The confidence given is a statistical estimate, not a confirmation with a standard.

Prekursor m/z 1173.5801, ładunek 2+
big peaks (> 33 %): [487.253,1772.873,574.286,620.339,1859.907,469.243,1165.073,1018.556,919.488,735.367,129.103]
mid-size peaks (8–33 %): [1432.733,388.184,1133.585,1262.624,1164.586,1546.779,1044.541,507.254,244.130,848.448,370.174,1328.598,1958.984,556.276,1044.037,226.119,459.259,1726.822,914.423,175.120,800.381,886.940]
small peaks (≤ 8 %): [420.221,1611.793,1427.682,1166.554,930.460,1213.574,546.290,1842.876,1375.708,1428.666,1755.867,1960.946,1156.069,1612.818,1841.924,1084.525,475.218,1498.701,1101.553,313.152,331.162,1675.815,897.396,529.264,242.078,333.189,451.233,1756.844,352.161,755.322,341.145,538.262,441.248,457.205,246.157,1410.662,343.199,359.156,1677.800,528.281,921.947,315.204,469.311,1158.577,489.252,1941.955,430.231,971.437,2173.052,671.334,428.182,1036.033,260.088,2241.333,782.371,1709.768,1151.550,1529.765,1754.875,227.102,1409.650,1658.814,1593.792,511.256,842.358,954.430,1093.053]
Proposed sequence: GSDKVSPENGLEDVAIDLSSSAR, probability 99%
Formula: C96H160N28O40 | Monoisotopic mass: 2345.1347 Da | Organism: Homo sapiens
Peak labels: 175.12 = y1, 227.10 = int(PE), 242.08 = b3-H2O, 244.13 = int(DK), 246.16 = y2, 260.09 = b3, 313.15 = int(SDK-H2O), 315.20 = int(KVS), 331.16 = int(SDK), 333.19 = y3, 341.15 = int(PEN), 343.20 = int(DKV), 370.17 = b4-H2O, 388.18 = b4, 420.22 = y4, 428.18 = int(SPEN), 430.23 = int(SDKV), 459.26 = a5, 469.24 = b5-H2O, 487.25 = b5, 507.25 = y5, 511.26 = int(PENGL), 546.29 = a6, 556.28 = b6-H2O, 574.29 = b6, 620.34 = y6, 671.33 = b7, 735.37 = y7, 782.37 = b8-H2O, 800.38 = b8, 848.45 = y8, 886.94 = y17^2, 897.40 = b9-NH3, 914.42 = b9, 919.49 = y9, 921.95 = y18-NH3^2, 930.46 = y18^2, 1018.56 = y10, 1044.04 = y20^2, 1044.54 = y20^2 isotope, 1084.53 = b11, 1101.55 = y21^2, 1133.59 = y11, 1165.07 = precursor-NH3^2, 1213.57 = b12, 1262.62 = y12, 1328.60 = b13, 1375.71 = y13, 1409.65 = b14-H2O, 1427.68 = b14, 1432.73 = y14, 1498.70 = b15, 1546.78 = y15, 1593.79 = b16-H2O, 1611.79 = b16, 1675.82 = y16, 1726.82 = b17, 1754.88 = y17-H2O, 1772.87 = y17, 1842.88 = y18-NH3, 1859.91 = y18, 1941.96 = y19-NH3, 1958.98 = y19

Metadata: The biological source of the sample is Homo sapiens. Digestion enzyme: trypsin. Fragmentation technique: HCD.